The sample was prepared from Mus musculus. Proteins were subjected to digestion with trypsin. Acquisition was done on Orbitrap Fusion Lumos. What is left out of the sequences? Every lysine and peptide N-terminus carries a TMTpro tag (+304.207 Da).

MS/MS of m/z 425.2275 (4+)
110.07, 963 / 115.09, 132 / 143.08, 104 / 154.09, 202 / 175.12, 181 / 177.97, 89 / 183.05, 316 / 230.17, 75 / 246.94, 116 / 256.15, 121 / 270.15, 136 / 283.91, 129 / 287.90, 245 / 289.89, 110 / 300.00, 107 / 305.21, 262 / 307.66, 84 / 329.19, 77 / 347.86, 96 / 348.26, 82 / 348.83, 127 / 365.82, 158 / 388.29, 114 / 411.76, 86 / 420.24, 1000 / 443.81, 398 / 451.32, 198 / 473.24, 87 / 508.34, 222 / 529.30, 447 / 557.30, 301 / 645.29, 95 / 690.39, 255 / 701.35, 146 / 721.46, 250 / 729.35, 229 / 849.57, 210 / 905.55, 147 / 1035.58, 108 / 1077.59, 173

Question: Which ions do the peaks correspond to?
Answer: 110.07 -> Imm-H | 270.15 -> b2-H2O++ | 305.21 -> cleaved tag | 307.66 -> b3++ | 411.76 -> y4++ | 420.24 -> b1+ | 451.32 -> y1+ | 529.30 -> a2+ | 557.30 -> b2+ | 701.35 -> a4+ | 721.46 -> y3+ | 729.35 -> b4+ | 905.55 -> y5-CH4SO+ | 1077.59 -> y7-CH4SO+

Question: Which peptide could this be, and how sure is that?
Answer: DHGDM(+15.99)TNRK
How sure: confident
Not ruled out: -

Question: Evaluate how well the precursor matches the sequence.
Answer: Referenced to the computed m/z of 425.2276, the error is -0.2 ppm.

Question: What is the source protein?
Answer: Pre-mRNA-processing-splicing factor 8 (Prpf8, Q99PV0), residues 72 to 80.

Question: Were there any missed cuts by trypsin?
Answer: 1 missed, following R8.